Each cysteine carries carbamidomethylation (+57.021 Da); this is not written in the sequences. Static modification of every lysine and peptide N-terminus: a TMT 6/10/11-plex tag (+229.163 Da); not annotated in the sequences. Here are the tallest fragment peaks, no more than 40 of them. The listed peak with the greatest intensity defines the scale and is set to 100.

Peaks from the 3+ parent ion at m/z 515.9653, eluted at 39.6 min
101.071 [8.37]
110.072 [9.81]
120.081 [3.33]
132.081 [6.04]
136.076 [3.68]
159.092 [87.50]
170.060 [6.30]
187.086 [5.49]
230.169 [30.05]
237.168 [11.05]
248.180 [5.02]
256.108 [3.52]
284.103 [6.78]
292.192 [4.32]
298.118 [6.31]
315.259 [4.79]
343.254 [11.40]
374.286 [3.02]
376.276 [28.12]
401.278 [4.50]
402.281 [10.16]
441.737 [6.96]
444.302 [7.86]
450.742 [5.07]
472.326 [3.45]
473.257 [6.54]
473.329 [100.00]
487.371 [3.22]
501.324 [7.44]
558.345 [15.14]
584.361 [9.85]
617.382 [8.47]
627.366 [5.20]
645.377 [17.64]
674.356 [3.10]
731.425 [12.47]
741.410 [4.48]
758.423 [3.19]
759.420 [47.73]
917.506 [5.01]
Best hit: LTGGSNWQPK
Estimated confidence: 0.99
Modifications: only the fixed ones
Calculated mass: 1544.8717 Da
Intensity explained: 78%
Bond coverage: 8 of 9
Source protein: Phosphatidylinositol-binding clathrin assembly protein (PICALM, Q13492)
Location: 572-581
Residues whose order the peaks leave open: W7-Q8
Annotation:
101.071  immonium Q
159.092  immonium W
230.169  intact tag
237.168  y2++
315.259  a1
343.254  b1
376.276  y1
444.302  b2
473.329  y2
501.324  b3
558.345  b4
584.361  y3-NH3
617.382  a5
627.366  b5-H2O
645.377  b5
731.425  a6
741.410  b6-H2O
759.420  b6

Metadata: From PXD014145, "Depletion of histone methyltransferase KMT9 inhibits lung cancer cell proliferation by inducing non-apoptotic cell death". In terms of species, the sample is from Homo sapiens. Sample details: strain: A549; material: cells; time: 3 days after transfection; medium: DMEM with 10% fetal calf serum; mixed conditions: siControl and siKMT9alpha knock-down, 4 replicates each. Proteins were cut into peptides with trypsin. Spectra from Q Exactive, fragmentation method HCD.